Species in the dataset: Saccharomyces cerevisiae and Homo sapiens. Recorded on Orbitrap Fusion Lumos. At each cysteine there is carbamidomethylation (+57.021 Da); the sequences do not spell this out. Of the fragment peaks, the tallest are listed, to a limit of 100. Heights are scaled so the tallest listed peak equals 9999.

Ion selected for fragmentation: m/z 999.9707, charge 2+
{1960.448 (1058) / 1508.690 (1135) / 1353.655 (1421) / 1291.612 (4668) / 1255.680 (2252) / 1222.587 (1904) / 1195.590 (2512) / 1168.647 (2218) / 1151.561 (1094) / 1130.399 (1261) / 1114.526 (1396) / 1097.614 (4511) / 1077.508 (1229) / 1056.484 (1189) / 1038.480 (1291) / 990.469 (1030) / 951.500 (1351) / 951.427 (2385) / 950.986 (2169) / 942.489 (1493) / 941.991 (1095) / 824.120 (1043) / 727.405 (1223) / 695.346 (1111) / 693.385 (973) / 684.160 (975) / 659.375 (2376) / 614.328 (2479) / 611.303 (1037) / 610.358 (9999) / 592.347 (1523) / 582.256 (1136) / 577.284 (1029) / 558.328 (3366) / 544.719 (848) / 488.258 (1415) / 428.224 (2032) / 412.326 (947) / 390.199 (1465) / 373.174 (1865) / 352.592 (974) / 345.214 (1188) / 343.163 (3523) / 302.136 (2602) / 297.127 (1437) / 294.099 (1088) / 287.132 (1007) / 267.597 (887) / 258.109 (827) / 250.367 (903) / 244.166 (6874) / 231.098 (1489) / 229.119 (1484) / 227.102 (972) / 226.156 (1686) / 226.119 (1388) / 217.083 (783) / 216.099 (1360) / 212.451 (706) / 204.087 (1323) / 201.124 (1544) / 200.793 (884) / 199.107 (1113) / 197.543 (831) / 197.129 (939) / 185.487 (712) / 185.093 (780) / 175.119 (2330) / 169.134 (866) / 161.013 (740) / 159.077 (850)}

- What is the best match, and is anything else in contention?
  TEAACLSAPHLAS[Phospho]PPATPK [99%]

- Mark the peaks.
  610.358: y_6, 244.166: y_2, 1291.612: b_13-H3PO4, 1097.614: y_11-H3PO4, 302.136: b_3, 1195.590: y_11, 1255.680: y_13-H3PO4, 1168.647: y_12-H3PO4, 950.986: p-H3PO4++, 1222.587: b_12, 373.174: b_4, 226.156: y_2-H2O, 201.124: internal LS, 592.347: y_6-H2O, 231.098: b_2, 1353.655: y_13, 951.500: p-H3PO4++ isotope, 1038.480: b_10, 345.214: y_3, 199.107: internal TP, 1151.561: b_11, 159.077: internal SA

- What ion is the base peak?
  What appears at m/z 610.358 is y_6, namely the last 6 residues (PPATPK), charge 1+.

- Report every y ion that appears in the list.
  y2, y3, y6, y11 and y13.

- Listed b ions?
  b2, b3, b4, b10, b11 and b12.

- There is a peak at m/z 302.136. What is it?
  The ion observed at m/z 302.136 is b_3. It represents the first 3 residues (TEA), charge 1+.